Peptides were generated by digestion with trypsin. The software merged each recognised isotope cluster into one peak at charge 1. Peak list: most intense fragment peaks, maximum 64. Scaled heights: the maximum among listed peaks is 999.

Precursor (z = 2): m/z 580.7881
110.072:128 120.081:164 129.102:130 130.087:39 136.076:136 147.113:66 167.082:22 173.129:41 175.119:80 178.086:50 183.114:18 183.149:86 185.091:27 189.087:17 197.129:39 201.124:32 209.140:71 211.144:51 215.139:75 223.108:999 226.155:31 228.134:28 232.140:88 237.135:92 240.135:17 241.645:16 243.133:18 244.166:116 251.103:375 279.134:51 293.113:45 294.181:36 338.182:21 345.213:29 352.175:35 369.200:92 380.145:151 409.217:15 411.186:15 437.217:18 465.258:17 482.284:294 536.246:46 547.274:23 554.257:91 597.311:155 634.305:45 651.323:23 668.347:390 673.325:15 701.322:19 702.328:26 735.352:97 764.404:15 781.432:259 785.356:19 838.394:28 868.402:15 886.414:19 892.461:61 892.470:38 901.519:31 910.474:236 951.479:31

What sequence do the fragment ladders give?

The precursor, m/z 580.7881 with charge state 2+, has neutral mass 1159.562 Da.

The y series goes from the C-terminus, and its starting value is water plus a proton (19.018):
y1 175.119: +156.101 = R
y2 232.140: +57.021 = G
y3 369.200: +137.060 = H
y4 482.284: +113.084 = L/I
y5 597.311: +115.027 = D
y6 668.347: +71.036 = A
y7 781.432: +113.085 = L/I
y8 910.474: +129.042 = E
From the last y ion to the whole peptide (MH+): 250.09 = maybe S + Y; order not shown

b series | from N-terminus | start H+ (1.007):
b2 251.103: +250.096 = maybe S + Y; order not shown
b3 380.145: +129.042 = E

Putting the steps together: (250.096 Da)ELADLHGR. This is not a full sequence. Read L as L or I.

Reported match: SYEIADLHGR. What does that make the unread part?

SY weighs 250.095, for the gap of 250.096.
Its calculated mass is 1159.562 Da, and the precursor gives 1159.562.

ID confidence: confident, 99%
Ions assigned:
- imm(H), 110.072
- imm(Y), 136.076
- y1, 175.119
- internal-EI-CO, 215.139
- a2, 223.108
- y2, 232.140
- internal-EI, 243.133
- b2, 251.103
- internal-YE, 293.113
- y3-NH3, 352.175
- y3, 369.200
- b3, 380.145
- internal-ADLH, 437.217
- y4-NH3, 465.258
- y4, 482.284
- y5, 597.311
- y6-NH3, 651.323
- y6, 668.347
- y7-NH3, 764.404
- y7, 781.432
- y8-H2O, 892.461
- y8, 910.474